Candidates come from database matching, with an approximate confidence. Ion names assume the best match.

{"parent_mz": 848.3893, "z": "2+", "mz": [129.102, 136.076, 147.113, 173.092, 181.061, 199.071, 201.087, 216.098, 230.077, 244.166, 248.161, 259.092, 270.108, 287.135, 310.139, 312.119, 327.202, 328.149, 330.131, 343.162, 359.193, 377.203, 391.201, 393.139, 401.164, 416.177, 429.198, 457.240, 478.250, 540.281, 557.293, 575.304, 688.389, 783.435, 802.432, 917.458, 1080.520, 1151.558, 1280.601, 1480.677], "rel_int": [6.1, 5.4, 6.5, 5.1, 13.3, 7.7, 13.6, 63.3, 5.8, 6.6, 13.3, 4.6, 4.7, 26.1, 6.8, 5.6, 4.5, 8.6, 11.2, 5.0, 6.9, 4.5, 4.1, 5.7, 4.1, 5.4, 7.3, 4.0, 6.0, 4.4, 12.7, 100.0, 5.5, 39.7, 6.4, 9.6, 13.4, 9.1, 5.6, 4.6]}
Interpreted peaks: 575.304 -> y5; 216.098 -> b2; 287.135 -> b3; 201.087 -> internal AE; 1080.520 -> y9; 248.161 -> y2; 557.293 -> y5-18; 330.131 -> internal AEE; 917.458 -> y8; 1151.558 -> y10; 328.149 -> internal PTE; 199.071 -> b2-17; 429.198 -> internal PTET; 359.193 -> y3-18; 310.139 -> internal PTE-18; 147.113 -> y1; 802.432 -> y7; 129.102 -> y1-18; 478.250 -> y4; 230.077 -> internal N[+0.9840]N; 393.139 -> internal YN[+0.9840]N; 312.119 -> internal AEE-18; 1280.601 -> y11; 688.389 -> y6; 416.177 -> b4; 136.076 -> imm(Y); 173.092 -> internal AE-28; 343.162 -> internal N[+0.9840]NI; 270.108 -> b3-17; 1480.677 -> y13; 259.092 -> internal EE; 377.203 -> y3; 401.164 -> internal AEEA
Proposed peptide: SQAEEAYN[+0.9840]NIPTETK
Confidence: 95%
Alternatives: none
Formula: C71H110N18O30
Intensity explained: 84%
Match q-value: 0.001
Measured neutral mass: 1694.764 Da
Order not fixed by the main ion series: S1-Q2

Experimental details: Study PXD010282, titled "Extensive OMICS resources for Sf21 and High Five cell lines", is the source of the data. Species listed for the study: Spodoptera frugiperda and Trichoplusia ni. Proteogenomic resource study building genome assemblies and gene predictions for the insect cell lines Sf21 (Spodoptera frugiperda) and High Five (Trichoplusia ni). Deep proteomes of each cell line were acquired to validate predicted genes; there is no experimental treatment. Conditions of this sample: strain: Sf21; material: cells; extract: tryptic peptides, high pH reversed-phase prefractionated; method: MaxQuant Andromeda peak list, HCD FTMS. The digest was prepared with trypsin. Fragment m/z values are singly charged equivalents where a charge could be assigned, and as recorded otherwise.